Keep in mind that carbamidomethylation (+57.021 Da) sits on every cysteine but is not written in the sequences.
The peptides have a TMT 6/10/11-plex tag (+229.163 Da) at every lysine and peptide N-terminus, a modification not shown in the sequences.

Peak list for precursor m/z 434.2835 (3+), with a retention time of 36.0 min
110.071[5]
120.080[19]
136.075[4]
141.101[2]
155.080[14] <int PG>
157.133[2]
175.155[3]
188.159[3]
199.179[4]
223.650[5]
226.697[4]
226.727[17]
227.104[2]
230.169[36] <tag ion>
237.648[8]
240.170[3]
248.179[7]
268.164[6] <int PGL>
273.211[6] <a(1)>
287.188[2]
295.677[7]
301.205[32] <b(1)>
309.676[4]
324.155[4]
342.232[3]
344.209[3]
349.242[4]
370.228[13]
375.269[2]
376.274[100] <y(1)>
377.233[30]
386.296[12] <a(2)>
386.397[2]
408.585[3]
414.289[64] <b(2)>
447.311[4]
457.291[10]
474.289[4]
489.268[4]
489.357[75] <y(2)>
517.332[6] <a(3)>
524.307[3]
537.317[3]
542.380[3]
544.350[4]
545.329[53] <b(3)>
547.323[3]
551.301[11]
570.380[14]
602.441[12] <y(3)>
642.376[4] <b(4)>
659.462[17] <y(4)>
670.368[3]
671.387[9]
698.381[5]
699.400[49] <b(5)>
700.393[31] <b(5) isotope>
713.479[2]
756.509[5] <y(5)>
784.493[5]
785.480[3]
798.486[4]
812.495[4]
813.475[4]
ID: ALMPGLLK
Match probability: 0.99
Mods: only the fixed ones | Calculated monoisotopic mass: 1299.8354 Da | Mass error: -5.2 ppm | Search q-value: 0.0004

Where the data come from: Organism of origin: Arabidopsis thaliana. The study compares the proteome response to endoplasmic reticulum stress, induced by tunicamycin, in seedlings of two Arabidopsis ecotypes (Col and Ler) differing in stress sensitivity, with a bzip28 bzip60 double mutant in the Col background as a further control. Untreated and treated seedlings were analysed in three biological replicates using TMT isobaric labelling, so each run holds a mix of conditions. Sample conditions: material: whole seedlings. Digestion protease: trypsin. Instrument = Q Exactive; fragmentation = HCD.